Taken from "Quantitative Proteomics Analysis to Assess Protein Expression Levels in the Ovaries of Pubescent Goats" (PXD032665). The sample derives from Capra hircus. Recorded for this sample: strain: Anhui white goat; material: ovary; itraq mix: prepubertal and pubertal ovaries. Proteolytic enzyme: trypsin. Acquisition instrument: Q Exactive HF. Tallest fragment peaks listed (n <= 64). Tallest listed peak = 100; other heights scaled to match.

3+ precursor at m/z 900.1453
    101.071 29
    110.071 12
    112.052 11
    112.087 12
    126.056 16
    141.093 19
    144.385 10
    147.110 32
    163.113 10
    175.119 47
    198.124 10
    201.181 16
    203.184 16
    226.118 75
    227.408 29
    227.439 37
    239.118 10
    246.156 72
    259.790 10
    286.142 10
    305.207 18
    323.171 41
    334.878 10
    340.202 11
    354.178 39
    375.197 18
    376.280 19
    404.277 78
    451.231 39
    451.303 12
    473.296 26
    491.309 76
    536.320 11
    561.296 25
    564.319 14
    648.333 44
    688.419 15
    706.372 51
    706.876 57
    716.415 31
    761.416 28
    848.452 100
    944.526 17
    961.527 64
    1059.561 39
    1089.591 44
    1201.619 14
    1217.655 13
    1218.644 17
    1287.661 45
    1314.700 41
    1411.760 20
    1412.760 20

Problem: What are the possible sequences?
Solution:
- [iTRAQ8plex]-VSPQLDDLDPPQQISISSVEAR [confident]

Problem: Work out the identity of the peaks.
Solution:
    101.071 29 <Imm-Q>
    110.071 12 <?>
    112.052 11 <?>
    112.087 12 <Imm-R-NH3>
    126.056 16 <?>
    141.093 19 <?>
    144.385 10 <?>
    147.110 32 <?>
    163.113 10 <?>
    175.119 47 <y1>
    198.124 10 <int. PQ-CO>
    201.181 16 <?>
    203.184 16 <?>
    226.118 75 <int. PQ>
    227.408 29 <?>
    227.439 37 <?>
    239.118 10 <?>
    246.156 72 <y2>
    259.790 10 <?>
    286.142 10 <?>
    305.207 18 <?>
    323.171 41 <int. PPQ>
    334.878 10 <?>
    340.202 11 <?>
    354.178 39 <int. PQQ>
    375.197 18 <y3>
    376.280 19 <a1>
    404.277 78 <b1>
    451.231 39 <int. PPQQ>
    451.303 12 <?>
    473.296 26 <b2-H2O>
    491.309 76 <b2>
    536.320 11 <?>
    561.296 25 <y5>
    564.319 14 <?>
    648.333 44 <y6>
    688.419 15 <?>
    706.372 51 <y13++>
    706.876 57 <y13++ isotope>
    716.415 31 <b4>
    761.416 28 <y7>
    848.452 100 <y8>
    944.526 17 <b6>
    961.527 64 <y9>
    1059.561 39 <b7>
    1089.591 44 <y10>
    1201.619 14 <?>
    1217.655 13 <y11>
    1218.644 17 <?>
    1287.661 45 <b9>
    1314.700 41 <y12>
    1411.760 20 <y13>
    1412.760 20 <y13 isotope>

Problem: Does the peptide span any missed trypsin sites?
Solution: Count: 0.